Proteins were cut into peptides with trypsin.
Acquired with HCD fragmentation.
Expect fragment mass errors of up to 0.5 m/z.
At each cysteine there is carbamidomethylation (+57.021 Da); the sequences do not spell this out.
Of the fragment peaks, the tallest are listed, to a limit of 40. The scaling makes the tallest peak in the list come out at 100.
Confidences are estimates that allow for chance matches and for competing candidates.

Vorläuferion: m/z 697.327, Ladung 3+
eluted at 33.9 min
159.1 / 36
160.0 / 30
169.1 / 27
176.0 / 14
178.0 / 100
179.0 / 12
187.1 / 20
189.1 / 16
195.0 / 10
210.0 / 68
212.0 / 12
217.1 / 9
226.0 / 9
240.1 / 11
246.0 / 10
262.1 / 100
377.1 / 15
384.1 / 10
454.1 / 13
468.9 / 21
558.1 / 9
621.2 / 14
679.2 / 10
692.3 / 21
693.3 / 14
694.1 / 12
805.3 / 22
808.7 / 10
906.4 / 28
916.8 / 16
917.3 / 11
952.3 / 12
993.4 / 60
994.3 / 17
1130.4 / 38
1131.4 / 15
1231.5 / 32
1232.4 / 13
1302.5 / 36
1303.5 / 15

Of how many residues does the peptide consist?
Residues: 20.

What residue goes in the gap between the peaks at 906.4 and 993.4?
The step is 87.0; serine (S) has residue mass 87.0 and matches it.

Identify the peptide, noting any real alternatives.
VSASENSLATHSTLAEDDSR
Confidence: firm, 99%

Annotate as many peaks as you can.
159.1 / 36 a2
160.0 / 30 ?
169.1 / 27 b2-18
176.0 / 14 ?
178.0 / 100 ?
179.0 / 12 ?
187.1 / 20 b2
189.1 / 16 y3^2
195.0 / 10 ?
210.0 / 68 ?
212.0 / 12 ?
217.1 / 9 ?
226.0 / 9 ?
240.1 / 11 b3-18
246.0 / 10 ?
262.1 / 100 y2
377.1 / 15 y3
384.1 / 10 ?
454.1 / 13 ?
468.9 / 21 ?
558.1 / 9 ?
621.2 / 14 y5
679.2 / 10 ?
692.3 / 21 y6
693.3 / 14 ?
694.1 / 12 ?
805.3 / 22 y7
808.7 / 10 y15^2
906.4 / 28 y8
916.8 / 16 y17^2
917.3 / 11 ?
952.3 / 12 y18^2
993.4 / 60 y9
994.3 / 17 y9 M+1
1130.4 / 38 y10
1131.4 / 15 y10 M+1
1231.5 / 32 y11
1232.4 / 13 y11 M+1
1302.5 / 36 y12
1303.5 / 15 y12 M+1

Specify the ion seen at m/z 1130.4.
The ion y10 gives the peak at m/z 1130.4; it corresponds to the last 10 residues (HSTLAEDDSR), charge 1+.